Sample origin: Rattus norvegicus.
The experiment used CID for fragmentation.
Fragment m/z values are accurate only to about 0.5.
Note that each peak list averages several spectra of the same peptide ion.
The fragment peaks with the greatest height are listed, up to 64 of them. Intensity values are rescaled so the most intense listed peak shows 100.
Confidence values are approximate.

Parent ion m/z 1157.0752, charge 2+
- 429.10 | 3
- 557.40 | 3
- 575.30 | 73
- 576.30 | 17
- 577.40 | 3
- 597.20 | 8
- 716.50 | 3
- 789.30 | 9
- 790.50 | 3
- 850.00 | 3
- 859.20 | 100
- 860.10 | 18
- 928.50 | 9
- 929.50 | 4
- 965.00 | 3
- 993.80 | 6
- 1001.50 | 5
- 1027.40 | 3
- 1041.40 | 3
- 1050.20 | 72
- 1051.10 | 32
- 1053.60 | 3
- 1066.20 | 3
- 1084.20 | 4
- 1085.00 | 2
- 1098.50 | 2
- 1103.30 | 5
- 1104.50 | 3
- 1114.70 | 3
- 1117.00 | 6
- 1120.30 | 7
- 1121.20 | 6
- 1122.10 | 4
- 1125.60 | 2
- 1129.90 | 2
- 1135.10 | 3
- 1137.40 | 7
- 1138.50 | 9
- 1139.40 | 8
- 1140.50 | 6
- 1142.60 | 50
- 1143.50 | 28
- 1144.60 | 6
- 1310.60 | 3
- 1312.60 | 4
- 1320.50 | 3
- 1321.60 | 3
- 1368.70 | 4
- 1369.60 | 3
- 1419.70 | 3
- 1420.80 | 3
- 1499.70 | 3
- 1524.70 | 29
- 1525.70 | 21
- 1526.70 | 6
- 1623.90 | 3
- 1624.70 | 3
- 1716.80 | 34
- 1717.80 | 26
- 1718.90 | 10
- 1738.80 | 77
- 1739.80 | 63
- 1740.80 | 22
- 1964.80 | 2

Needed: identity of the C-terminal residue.
K, that is, lysine.

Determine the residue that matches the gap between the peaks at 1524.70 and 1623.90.
Delta = 99.20; match: valine (V) (residue mass 99.07).

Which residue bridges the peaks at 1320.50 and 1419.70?
Here the gap is 99.20, a match for valine (V) with its residue mass of 99.07.

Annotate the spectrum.
575.30 y5; 789.30 y7 +VD; 1001.50 y9 +PD; 1320.50 y11 +YR; 1419.70 y12 +V; 1716.80 y15 +PSL; 859.20 y15^2+; 965.00 y17^2+ +PD; 1050.20 y19^2+ +LG; 597.20 b6; 1312.60 b12; 1524.70 b14 +PD; 1623.90 b15 +V; 1738.80 b16 +D; 1964.80 b18 +PE; 1098.50 y20-18^2+; 1138.50 b11-18; 576.30 y5 M+1; 1139.40 b11-18 M+1; 1321.60 y11 M+1; 1420.80 y12 M+1; 1525.70 b14 M+1; 1717.80 y15 M+1; 1739.80 b16 M+1

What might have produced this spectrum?
VDLGPDPSLVYRPDVDPEMAK, probability 99%

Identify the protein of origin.
Inositol oxygenase (Miox, Q9QXN4), residues 3 to 23.

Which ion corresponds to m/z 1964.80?
For m/z 1964.80, the assignment is b18: the first 18 residues (VDLGPDPSLVYRPDVDPE), charge 1+.

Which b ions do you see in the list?
b6, b12, b14, b15, b16 and b18.

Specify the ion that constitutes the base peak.
The peak at m/z 859.20 is the ion y15^2+, which here means the last 15 residues (PSLVYRPDVDPEMAK), charge 2+.